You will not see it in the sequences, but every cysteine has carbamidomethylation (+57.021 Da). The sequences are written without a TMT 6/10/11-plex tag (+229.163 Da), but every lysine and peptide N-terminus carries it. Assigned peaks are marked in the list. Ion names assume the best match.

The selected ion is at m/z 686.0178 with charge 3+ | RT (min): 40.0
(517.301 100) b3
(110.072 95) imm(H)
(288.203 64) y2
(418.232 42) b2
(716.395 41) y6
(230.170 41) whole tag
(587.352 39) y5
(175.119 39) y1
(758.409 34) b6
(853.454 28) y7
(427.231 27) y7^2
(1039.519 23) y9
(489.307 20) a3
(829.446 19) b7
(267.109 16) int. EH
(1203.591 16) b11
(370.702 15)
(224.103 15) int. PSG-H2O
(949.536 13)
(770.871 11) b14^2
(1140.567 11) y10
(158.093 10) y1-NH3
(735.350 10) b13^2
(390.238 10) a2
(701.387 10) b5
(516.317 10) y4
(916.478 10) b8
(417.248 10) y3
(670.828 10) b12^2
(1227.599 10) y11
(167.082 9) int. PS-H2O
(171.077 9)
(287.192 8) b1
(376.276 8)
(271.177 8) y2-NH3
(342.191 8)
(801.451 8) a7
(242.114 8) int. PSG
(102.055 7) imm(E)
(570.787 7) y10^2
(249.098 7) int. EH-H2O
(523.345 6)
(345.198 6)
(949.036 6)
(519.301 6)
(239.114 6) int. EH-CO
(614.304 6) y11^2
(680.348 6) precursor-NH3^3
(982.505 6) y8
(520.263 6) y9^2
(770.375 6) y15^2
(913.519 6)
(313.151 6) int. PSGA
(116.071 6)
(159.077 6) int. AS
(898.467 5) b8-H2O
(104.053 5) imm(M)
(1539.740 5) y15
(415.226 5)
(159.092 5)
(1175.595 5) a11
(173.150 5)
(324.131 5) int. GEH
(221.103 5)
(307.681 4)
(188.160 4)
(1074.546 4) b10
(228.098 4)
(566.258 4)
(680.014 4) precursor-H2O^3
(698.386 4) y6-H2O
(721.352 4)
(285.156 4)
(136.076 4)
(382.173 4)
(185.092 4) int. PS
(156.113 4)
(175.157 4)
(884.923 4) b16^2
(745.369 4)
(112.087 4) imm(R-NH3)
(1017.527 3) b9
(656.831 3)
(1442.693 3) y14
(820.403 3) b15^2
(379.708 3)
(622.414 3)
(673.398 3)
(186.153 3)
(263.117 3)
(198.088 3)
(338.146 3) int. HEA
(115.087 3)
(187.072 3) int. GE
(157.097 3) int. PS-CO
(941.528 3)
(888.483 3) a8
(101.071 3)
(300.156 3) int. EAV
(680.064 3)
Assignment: GMVPSGASTGEHEAVELR (99%)
Modifications: only the fixed ones; Elemental formula: C83[13C]4H143N24[15N]O30S; Share of listed intensity explained: 84%; Backbone bonds with an ion: 17 of 17; Precursor neutral mass: 2055.032 Da; Order not shown by the fragments: none

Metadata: Enzymatic digestion was performed using trypsin. How were the spectra acquired? On Q Exactive, using HCD.